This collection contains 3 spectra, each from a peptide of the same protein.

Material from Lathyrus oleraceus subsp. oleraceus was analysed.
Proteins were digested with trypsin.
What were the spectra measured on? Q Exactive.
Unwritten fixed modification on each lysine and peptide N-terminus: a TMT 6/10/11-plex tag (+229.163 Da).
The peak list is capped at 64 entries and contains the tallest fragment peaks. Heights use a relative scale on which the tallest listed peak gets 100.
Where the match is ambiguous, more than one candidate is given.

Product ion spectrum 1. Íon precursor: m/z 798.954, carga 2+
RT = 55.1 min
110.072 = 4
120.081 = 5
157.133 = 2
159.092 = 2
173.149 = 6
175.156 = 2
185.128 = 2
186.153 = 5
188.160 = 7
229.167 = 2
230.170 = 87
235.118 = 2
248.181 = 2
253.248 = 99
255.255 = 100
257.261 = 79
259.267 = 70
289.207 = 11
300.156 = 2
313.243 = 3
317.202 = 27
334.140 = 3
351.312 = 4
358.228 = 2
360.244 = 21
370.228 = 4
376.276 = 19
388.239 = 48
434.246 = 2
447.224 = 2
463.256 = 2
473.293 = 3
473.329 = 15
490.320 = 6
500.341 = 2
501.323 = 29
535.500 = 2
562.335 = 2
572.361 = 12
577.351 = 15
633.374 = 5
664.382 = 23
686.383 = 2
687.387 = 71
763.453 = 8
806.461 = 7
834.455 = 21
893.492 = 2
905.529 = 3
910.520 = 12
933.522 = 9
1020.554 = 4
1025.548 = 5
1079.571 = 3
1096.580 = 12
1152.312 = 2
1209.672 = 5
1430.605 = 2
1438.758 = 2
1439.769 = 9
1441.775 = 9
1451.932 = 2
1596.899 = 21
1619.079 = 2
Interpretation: SAIADFVSSNK
Estimated confidence: confident
Annotated peaks:
  376.276 y1
  490.320 y2
  577.351 y3
  664.382 y4
  763.453 y5
  910.520 y6
  1025.548 y7
  1096.580 y8
  1209.672 y9
  317.202 b1
  388.239 b2
  501.323 b3
  572.361 b4
  687.387 b5
  834.455 b6
  933.522 b7
  1020.554 b8
  473.293 y2-NH3
  893.492 y6-NH3
  370.228 b2-H2O
  289.207 a1
  360.244 a2
  473.329 a3
  806.461 a6
  905.529 a7
  1596.899 precursor
  157.133 int(AI-CO)
  185.128 int(AI)
  300.156 int(IAD)
  334.140 int(ADF)
  447.224 int(IADF)
  120.081 F immonium
  230.170 intact tag

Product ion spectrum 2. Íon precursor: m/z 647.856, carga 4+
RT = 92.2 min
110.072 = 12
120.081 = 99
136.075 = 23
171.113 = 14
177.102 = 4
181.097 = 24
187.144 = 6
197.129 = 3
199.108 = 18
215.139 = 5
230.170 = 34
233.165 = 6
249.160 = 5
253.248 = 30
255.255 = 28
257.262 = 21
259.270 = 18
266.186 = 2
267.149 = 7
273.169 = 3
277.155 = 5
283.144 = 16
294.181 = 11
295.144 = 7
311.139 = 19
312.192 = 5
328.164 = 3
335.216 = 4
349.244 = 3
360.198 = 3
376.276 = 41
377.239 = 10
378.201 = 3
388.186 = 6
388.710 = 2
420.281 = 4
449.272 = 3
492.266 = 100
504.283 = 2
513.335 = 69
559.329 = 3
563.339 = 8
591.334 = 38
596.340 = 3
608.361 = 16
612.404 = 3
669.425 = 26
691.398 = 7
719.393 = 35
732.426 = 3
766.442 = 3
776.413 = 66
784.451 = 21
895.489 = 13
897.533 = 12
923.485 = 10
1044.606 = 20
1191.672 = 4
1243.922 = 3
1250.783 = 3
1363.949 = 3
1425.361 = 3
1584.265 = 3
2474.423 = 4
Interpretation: FDVQGFPTIYFFIDGVHK
Estimated confidence: confident
Annotated peaks:
  376.276 y1
  513.335 y2
  612.404 y3
  669.425 y4
  335.216 y4 2+
  784.451 y5
  897.533 y6
  449.272 y6 2+
  1044.606 y7
  1191.672 y8
  596.340 y8 2+
  377.239 b1
  492.266 b2
  591.334 b3
  719.393 b4
  776.413 b5
  923.485 b6
  766.442 y5-H2O
  349.244 a1
  563.339 a3
  691.398 a4
  895.489 a6
  171.113 int(PT-CO)
  181.097 int(PT-H2O)
  187.144 int(TI-CO)
  197.129 int(TI-H2O)
  199.108 int(PT)
  215.139 int(TI)
  249.160 int(IY-CO)
  267.149 int(FF-CO)
  277.155 int(IY)
  283.144 int(YF-CO)
  294.181 int(PTI-H2O)
  295.144 int(FF)
  311.139 int(YF)
  312.192 int(PTI)
  378.201 int(TIY)
  110.072 H immonium
  120.081 F immonium
  136.075 Y immonium
  230.170 intact tag

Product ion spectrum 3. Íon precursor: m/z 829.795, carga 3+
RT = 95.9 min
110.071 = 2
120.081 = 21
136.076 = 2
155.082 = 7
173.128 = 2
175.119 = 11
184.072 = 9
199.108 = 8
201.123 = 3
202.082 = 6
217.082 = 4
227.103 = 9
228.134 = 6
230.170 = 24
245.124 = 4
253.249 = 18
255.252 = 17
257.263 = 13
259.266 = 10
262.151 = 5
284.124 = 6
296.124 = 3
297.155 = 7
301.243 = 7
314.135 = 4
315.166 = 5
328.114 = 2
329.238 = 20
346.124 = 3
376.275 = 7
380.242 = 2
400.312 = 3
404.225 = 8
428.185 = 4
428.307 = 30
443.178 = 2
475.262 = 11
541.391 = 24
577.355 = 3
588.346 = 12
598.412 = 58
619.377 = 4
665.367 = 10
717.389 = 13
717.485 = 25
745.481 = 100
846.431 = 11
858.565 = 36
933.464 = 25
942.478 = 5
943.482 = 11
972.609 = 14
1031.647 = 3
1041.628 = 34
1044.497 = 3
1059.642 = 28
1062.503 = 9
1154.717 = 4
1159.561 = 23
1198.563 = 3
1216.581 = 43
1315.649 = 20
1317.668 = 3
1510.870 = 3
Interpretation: VVLGFLNSLVGPESEELAAASR
Estimated confidence: confident
Annotated peaks:
  175.119 y1
  262.151 y2
  404.225 y4
  475.262 y5
  588.346 y6
  717.389 y7
  846.431 y8
  933.464 y9
  1062.503 y10
  1159.561 y11
  1216.581 y12
  1315.649 y13
  329.238 b1
  428.307 b2
  541.391 b3
  598.412 b4
  745.481 b5
  858.565 b6
  972.609 b7
  1059.642 b8
  245.124 y2-NH3
  1044.497 y10-H2O
  1198.563 y12-H2O
  1041.628 b8-H2O
  1154.717 b9-H2O
  301.243 a1
  400.312 a2
  717.485 a5
  1031.647 a8
  155.082 int(GP)
  173.128 int(SL-CO)
  184.072 int(NS-H2O)
  199.108 int(PE-CO)
  201.123 int(SL)
  202.082 int(NS)
  217.082 int(ES)
  227.103 int(PE)
  228.134 int(LN)
  284.124 int(GPE)
  296.124 int(PES-H2O)
  297.155 int(LNS-H2O)
  314.135 int(PES)
  315.166 int(LNS)
  328.114 int(ESE-H2O)
  346.124 int(ESE)
  443.178 int(PESE)
  120.081 F immonium
  230.170 intact tag

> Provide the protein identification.
Protein disulfide-isomerase (KIW84_057702, A0A9D4X3V5, Pisum sativum).

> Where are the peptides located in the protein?
FDVQGFPTIYFFIDGVHK (147-164), VVLGFLNSLVGPESEELAAASR (206-227), SAIADFVSSNK (277-287).

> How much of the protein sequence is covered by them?
Sequence coverage is 9% (51 of 568 residues).